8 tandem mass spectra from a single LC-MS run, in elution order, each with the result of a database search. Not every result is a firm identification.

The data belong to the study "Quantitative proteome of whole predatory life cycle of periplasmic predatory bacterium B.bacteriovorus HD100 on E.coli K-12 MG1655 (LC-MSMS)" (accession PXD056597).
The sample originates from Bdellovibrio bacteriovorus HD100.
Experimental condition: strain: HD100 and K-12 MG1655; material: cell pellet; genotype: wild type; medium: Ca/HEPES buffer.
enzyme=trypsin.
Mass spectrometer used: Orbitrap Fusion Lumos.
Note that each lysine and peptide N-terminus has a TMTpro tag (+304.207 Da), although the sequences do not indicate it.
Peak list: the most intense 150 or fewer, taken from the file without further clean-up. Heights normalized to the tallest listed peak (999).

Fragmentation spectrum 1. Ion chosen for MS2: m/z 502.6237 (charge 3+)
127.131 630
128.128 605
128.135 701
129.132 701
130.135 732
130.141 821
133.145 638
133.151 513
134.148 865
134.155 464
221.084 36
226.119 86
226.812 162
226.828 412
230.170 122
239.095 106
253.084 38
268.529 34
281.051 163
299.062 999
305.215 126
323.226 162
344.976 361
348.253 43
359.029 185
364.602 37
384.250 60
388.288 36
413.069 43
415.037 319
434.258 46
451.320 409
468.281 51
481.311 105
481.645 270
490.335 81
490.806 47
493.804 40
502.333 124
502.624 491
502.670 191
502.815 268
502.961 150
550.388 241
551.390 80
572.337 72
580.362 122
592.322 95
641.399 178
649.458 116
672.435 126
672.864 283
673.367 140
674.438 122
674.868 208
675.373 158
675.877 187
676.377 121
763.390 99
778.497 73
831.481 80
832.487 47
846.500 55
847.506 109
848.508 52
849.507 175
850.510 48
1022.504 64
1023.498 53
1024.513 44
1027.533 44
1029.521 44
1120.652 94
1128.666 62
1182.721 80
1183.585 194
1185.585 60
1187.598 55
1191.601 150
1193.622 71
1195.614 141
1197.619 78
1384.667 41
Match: not identified
Measured neutral mass: 1504.849 Da

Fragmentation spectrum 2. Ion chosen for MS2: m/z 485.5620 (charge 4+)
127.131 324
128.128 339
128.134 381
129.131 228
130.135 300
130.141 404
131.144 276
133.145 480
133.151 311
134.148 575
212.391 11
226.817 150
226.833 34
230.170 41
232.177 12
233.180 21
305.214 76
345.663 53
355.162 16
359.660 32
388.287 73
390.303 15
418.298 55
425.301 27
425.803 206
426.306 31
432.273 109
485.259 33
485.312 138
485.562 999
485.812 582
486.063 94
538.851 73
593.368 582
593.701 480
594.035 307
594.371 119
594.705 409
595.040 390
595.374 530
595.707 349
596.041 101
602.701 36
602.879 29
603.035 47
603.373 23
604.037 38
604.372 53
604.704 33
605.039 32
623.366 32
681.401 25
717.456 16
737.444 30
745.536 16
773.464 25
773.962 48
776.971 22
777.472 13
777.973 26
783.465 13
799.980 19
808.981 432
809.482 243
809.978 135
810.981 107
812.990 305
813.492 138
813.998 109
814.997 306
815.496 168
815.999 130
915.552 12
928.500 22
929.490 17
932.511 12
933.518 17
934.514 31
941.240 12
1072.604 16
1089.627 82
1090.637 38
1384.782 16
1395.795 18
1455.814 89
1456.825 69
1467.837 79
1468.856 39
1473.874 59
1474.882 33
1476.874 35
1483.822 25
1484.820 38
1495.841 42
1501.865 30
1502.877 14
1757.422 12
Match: LKPEQQKR (prob. 0.65)
Measured neutral mass: 1938.219 Da
Interpreted peaks: tag reporter 127.131 | tag reporter 128.128 | tag reporter 128.134 | tag reporter 129.131 | tag reporter 130.135 | tag reporter 130.141 | tag reporter 131.144 | tag reporter 133.145 | tag reporter 133.151 | tag reporter 134.148 | whole tag 305.214 | a1 390.303 | b1 418.298 | b2^2 425.803 | b2^2 iso1 426.306 | y4^2 432.273 | precursor^4 485.562 | precursor^4 iso1 485.812 | precursor^4 iso2 486.063 | b4^2 538.851 | b5^2 602.879 | y6-NH3 1072.604 | y6 1089.627 | y6 iso1 1090.637

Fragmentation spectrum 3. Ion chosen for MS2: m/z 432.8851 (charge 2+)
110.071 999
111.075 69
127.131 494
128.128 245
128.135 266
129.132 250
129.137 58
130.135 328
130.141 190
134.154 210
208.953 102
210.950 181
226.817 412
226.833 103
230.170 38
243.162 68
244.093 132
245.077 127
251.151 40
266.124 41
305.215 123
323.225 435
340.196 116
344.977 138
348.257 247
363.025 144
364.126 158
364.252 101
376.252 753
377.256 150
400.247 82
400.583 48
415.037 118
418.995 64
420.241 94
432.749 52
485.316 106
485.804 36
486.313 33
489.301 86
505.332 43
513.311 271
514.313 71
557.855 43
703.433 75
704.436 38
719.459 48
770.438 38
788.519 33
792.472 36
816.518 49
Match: unassigned
Measured neutral mass: 863.756 Da

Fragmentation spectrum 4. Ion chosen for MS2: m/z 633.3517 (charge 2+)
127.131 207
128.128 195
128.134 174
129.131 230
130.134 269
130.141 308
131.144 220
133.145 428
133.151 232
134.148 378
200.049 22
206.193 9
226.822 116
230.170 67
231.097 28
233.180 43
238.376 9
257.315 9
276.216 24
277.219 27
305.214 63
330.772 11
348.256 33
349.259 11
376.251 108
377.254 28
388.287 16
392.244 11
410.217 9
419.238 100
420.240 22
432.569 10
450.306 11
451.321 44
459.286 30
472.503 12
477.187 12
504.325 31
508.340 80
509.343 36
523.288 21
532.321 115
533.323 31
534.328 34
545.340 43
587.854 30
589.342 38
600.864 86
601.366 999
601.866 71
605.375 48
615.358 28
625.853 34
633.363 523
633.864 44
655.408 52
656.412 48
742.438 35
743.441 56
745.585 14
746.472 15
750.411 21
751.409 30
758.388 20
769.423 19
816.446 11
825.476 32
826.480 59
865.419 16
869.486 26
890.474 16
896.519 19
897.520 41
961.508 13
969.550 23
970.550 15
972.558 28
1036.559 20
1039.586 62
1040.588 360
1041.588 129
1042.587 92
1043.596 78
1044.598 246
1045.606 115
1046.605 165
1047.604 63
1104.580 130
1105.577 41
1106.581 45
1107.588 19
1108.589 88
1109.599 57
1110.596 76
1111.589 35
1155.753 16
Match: no reliable match
Measured neutral mass: 1264.689 Da

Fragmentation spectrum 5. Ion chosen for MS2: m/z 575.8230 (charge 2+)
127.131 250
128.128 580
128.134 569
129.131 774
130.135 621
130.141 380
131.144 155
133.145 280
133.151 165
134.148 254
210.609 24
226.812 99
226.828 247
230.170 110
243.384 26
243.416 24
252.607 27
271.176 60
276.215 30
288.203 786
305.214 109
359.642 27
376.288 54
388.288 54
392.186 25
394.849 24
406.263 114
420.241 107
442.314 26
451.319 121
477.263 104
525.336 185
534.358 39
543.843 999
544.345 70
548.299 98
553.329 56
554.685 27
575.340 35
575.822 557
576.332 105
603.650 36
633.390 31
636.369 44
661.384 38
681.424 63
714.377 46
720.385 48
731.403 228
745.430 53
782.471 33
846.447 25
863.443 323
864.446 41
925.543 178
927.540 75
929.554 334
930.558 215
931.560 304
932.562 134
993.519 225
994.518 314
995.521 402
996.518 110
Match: unassigned
Measured neutral mass: 1149.631 Da

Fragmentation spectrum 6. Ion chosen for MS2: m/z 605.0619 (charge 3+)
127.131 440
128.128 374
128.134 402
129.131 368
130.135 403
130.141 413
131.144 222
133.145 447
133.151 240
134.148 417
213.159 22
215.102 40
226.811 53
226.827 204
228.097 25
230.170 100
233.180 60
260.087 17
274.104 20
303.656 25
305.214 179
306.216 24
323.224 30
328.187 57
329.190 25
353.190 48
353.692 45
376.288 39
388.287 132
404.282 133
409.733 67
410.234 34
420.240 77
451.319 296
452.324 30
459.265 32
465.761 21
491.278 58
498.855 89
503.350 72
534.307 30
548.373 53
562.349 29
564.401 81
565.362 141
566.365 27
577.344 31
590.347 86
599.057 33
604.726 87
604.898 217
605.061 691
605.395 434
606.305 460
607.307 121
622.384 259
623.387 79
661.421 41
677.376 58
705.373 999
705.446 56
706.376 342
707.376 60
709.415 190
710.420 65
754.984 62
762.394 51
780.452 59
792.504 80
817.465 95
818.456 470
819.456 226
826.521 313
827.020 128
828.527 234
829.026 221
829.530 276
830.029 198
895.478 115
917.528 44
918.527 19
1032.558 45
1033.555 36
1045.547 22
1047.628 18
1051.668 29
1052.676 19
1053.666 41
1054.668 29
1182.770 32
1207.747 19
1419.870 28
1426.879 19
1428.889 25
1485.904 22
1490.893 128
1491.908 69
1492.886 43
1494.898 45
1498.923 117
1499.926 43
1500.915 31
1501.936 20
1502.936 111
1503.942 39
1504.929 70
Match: VVQADKLK (prob. 0.90)
Precursor mass error: -0.9 ppm
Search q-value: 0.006
Measured neutral mass: 1812.164 Da
Order not shown by the fragments: A4-D5
Interpreted peaks: tag reporter 127.131 | tag reporter 128.128 | tag reporter 128.134 | tag reporter 129.131 | tag reporter 130.135 | tag reporter 130.141 | tag reporter 131.144 | tag reporter 133.145 | tag reporter 133.151 | tag reporter 134.148 | whole tag 305.214 | whole tag iso1 306.216 | a1 376.288 | b1 404.282 | y1 451.319 | y1 iso1 452.324 | y3^2 498.855 | b2 503.350 | y2 564.401 | precursor-H2O^3 599.057 | precursor^3 605.061 | precursor^3 iso1 605.395 | y7^2 705.446 | b5 817.465 | y5 1182.770

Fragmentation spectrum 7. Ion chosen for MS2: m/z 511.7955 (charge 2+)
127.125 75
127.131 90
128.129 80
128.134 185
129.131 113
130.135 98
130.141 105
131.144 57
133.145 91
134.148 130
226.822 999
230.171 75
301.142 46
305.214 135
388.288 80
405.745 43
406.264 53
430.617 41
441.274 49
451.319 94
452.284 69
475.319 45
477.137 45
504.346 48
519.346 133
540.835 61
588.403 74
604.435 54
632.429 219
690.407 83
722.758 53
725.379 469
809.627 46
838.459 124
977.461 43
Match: no peptide assigned
Measured neutral mass: 1021.576 Da

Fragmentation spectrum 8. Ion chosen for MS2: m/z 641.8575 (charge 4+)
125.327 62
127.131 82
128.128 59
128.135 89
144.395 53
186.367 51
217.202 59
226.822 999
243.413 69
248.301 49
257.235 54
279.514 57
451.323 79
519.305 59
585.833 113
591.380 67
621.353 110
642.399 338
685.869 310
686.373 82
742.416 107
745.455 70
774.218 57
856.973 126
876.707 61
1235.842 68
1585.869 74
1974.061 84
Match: unknown
Measured neutral mass: 2563.401 Da